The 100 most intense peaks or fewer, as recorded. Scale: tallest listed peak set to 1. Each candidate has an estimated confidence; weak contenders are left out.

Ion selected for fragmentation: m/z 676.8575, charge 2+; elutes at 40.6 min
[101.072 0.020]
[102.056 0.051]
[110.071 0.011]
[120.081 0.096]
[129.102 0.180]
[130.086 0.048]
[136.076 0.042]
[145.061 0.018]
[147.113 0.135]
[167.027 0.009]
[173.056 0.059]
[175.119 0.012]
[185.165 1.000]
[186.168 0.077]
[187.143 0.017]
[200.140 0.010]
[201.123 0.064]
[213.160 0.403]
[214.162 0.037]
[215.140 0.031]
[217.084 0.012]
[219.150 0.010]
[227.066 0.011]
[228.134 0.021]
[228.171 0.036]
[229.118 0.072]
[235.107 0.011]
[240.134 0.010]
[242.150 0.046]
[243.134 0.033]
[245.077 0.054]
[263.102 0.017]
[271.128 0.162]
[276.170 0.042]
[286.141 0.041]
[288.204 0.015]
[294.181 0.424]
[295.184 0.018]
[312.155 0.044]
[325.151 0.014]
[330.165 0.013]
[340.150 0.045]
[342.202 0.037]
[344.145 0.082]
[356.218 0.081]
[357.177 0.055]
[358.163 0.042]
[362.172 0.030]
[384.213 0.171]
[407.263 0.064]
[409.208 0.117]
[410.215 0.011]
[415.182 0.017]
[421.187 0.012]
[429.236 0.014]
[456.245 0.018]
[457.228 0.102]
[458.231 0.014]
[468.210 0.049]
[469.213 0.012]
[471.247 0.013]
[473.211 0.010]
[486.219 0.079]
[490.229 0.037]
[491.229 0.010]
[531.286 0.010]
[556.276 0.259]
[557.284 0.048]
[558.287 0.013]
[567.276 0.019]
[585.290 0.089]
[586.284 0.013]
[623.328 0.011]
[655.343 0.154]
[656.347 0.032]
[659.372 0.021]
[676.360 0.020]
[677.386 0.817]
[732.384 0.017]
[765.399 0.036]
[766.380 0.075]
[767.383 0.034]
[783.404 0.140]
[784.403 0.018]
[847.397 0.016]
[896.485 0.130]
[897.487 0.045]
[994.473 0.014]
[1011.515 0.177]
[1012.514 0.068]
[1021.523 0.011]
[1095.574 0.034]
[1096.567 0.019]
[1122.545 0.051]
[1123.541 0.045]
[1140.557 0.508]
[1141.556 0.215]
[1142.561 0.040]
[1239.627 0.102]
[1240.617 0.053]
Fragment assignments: 101.072 -> immonium Q; 102.056 -> immonium E; 120.081 -> immonium F; 129.102 -> y(1)-H2O; 130.086 -> y(1)-NH3; 147.113 -> y(1); 185.165 -> a(2); 186.168 -> a(2) M+1; 200.140 -> internal QV-CO; 201.123 -> internal VE-CO; 213.160 -> b(2); 214.162 -> b(2) M+1; 217.084 -> internal EN[Deamidated]-CO; 227.066 -> internal EN[Deamidated]-H2O; 228.134 -> internal QV; 229.118 -> internal VE; 235.107 -> internal FD-CO; 242.150 -> internal IQ; 245.077 -> internal EN[Deamidated]; 263.102 -> internal FD; 276.170 -> y(2)-H2O; 294.181 -> y(2); 295.184 -> y(2) M+1; 340.150 -> internal EN[Deamidated]I-H2O; 342.202 -> b(3); 344.145 -> internal VEN[Deamidated]; 357.177 -> internal N[Deamidated]IQ; 358.163 -> internal EN[Deamidated]I; 362.172 -> internal VFD; 409.208 -> y(3); 410.215 -> y(3) M+1; 429.236 -> a(4); 456.245 -> internal N[Deamidated]IQV; 457.228 -> b(4); 458.231 -> b(4) M+1; 486.219 -> internal EN[Deamidated]IQ; 490.229 -> internal QVFD; 491.229 -> internal QVFD M+1; 556.276 -> y(4); 557.284 -> y(4) M+1; 558.287 -> y(4) M+2; 655.343 -> y(5); 656.347 -> y(5) M+1; 765.399 -> y(6)-H2O; 766.380 -> y(6)-NH3; 767.383 -> y(6)-NH3 M+1; 783.404 -> y(6); 784.403 -> y(6) M+1; 896.485 -> y(7); 897.487 -> y(7) M+1; 1011.515 -> y(8); 1012.514 -> y(8) M+1; 1122.545 -> y(9)-H2O; 1123.541 -> y(9)-H2O M+1; 1140.557 -> y(9); 1141.556 -> y(9) M+1; 1142.561 -> y(9) M+2; 1239.627 -> y(10)
ID: IVEN[Deamidated]IQVFDFK
Posterior probability: 99%
PTMs: deamidation on N4
Formula: C64H97N13O19
Theoretical neutral mass: 1351.7024 Da
Error: -1.4 ppm
Share of listed intensity explained: 73%
Residues whose order the peaks leave open: none

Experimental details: Organism of origin: Homo sapiens. Experimental condition: run type: fraction series; strain: MHCC97H; material: cells; health: hepatocellular carcinoma; method: Q Exactive, data-dependent LC-MS/MS; fraction: fraction 8. Peptide fragmentation: HCD.